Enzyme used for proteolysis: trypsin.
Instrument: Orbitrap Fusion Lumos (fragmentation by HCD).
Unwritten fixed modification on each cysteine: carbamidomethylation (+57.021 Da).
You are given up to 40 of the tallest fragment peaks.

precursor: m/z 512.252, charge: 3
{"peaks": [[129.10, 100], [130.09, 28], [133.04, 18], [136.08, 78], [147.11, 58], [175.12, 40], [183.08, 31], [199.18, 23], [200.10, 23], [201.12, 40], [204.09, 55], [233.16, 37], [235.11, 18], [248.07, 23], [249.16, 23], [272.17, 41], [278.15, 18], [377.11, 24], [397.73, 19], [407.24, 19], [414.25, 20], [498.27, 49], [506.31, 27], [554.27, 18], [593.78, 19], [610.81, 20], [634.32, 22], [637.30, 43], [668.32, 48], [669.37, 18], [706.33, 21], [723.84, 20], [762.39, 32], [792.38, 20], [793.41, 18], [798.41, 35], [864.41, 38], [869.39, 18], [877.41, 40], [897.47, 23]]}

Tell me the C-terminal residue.
K, that is, lysine.

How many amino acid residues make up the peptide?
13 residues in total.

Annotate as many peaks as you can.
147.11 [y1] | 278.15 [y2] | 864.41 [y7] | 554.27 [y9^2+] | 610.81 [y10^2+] | 668.32 [y11^2+] | 200.10 [b2] | 129.10 [y1-H2O] | 130.09 [y1-NH3] | 723.84 [y12-NH3^2+] | 183.08 [b2-NH3]

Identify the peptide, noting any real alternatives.
AQDLDKTQDELMK
How sure: 99%

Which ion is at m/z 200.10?
mz=200.10; ion=b2; description=the first 2 residues (AQ), charge 1+

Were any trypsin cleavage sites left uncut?
Missed sites: 1, after K6.

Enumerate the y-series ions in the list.
y1, y2, y7, y9, y10 and y11.

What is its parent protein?
Band 4.1-like protein 3 (Epb41l3, Q9WV92), residues 557 to 569.